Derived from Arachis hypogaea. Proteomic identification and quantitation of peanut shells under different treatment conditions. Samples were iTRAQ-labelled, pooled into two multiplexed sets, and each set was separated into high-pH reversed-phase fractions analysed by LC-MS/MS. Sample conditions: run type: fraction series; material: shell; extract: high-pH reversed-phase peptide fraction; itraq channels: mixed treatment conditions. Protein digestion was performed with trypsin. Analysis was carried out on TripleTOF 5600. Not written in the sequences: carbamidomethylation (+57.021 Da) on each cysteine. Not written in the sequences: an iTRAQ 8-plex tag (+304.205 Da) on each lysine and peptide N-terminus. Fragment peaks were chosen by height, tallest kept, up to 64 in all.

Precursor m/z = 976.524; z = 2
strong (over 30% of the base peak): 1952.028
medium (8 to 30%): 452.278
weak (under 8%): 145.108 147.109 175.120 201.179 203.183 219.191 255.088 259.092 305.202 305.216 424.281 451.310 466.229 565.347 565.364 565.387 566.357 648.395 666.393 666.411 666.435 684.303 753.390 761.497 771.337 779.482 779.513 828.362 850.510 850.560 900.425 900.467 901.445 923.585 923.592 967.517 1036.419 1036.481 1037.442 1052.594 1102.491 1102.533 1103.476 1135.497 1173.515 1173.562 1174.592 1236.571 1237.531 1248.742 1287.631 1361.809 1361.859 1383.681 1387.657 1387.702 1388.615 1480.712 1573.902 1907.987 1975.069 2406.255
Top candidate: FLTLASDFSSLQYR
Certainty: 0.99
Mods: only the fixed ones
Calculated mass: 1951.0358 Da
Cleavages seen: 8 of 13
Measured neutral mass: 1951.033 Da
Peaks accounted for: 175.12 y1+; 753.39 y6+; 900.47 y7+; 1102.53 y9+; 1173.56 y10+; 1387.70 y12+; 452.28 b1+; 565.36 b2+; 666.41 b3+; 779.48 b4+; 1052.59 b7+; 648.40 b3-H2O+; 761.50 b4-H2O+; 424.28 a1+; 967.52 precursor-H2O++